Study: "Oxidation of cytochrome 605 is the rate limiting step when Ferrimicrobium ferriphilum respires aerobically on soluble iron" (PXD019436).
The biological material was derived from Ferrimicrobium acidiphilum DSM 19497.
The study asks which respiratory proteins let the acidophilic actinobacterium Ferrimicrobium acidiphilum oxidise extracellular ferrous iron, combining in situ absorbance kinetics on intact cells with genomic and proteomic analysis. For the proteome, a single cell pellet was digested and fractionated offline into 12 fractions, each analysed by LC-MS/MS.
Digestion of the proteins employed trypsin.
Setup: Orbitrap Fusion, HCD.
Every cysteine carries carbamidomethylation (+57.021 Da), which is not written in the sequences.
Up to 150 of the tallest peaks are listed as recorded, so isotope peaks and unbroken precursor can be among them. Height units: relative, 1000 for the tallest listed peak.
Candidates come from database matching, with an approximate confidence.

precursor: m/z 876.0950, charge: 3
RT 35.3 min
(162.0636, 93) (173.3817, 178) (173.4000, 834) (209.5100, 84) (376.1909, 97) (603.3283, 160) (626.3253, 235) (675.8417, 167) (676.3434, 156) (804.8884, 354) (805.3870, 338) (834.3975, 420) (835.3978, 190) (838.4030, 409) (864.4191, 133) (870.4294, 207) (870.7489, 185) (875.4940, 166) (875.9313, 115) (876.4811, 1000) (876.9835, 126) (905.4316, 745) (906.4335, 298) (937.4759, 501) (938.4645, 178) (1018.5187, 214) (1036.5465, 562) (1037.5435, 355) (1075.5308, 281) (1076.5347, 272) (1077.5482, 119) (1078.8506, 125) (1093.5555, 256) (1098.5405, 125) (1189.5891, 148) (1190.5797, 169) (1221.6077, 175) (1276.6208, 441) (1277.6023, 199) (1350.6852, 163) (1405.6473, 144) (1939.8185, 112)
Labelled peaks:
ion	m/z
y5	603.3283
b6	626.3253
b13^2	675.8417
b13^2 iso1	676.3434
b16^2	804.8884
b16^2 iso1	805.3870
y7	834.3975
y7 iso1	835.3978
b8	838.4030
parent-NH3^3	870.4294
y8	905.4316
y8 iso1	906.4335
b9	937.4759
y9	1018.5187
b10	1036.5465
b10 iso1	1037.5435
y10	1075.5308
y10 iso1	1076.5347
b11	1093.5555
y11	1189.5891
b12	1221.6077
y12	1276.6208
b13	1350.6852
y13	1405.6473
Rank 1: DSGRPLPDVVGQESNGLACAWQAAK (99%)
Precursor error: +1.0 ppm
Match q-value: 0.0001
Protein's organism: Ferrimicrobium acidiphilum
Residues the ladder does not order: D1-L6, P7-D8, C19-A20, W21-K25